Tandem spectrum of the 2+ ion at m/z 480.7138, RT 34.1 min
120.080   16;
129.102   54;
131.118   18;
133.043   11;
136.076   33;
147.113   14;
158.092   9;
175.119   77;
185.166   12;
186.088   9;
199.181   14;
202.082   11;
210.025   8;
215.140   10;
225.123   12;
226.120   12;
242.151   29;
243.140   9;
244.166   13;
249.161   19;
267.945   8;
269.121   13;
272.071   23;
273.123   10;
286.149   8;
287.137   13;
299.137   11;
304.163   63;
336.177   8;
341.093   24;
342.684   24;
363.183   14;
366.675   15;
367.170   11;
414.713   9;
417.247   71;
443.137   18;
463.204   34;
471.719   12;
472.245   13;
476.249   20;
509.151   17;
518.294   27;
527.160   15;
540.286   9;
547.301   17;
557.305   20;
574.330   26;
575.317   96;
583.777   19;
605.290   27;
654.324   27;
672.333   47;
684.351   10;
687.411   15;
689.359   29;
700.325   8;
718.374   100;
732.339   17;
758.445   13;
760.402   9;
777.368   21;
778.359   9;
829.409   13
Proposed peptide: C[Pyro-carbamidomethyl]GANGTIER [75%]
Assigned peaks: y1-NH3+ (158.092); y1+ (175.119); b3+ (272.071); int. NGT (273.123); y2-H2O+ (286.149); y2-NH3+ (287.137); y2+ (304.163); y6-H2O++ (336.177); y3+ (417.247); b5+ (443.137); y4+ (518.294); b6-NH3+ (527.160); y5-H2O+ (557.305); y5+ (575.317); y6-NH3+ (672.333); y6+ (689.359); y7+ (760.402)

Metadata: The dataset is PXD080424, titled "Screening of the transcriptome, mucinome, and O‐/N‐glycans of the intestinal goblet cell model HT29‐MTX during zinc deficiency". In terms of species, the sample is from Homo sapiens. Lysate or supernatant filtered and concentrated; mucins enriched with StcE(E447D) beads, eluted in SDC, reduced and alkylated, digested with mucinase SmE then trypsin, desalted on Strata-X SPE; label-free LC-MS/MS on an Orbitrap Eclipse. The enzyme used for digestion was trypsin. Run on Orbitrap Eclipse, fragmented with HCD.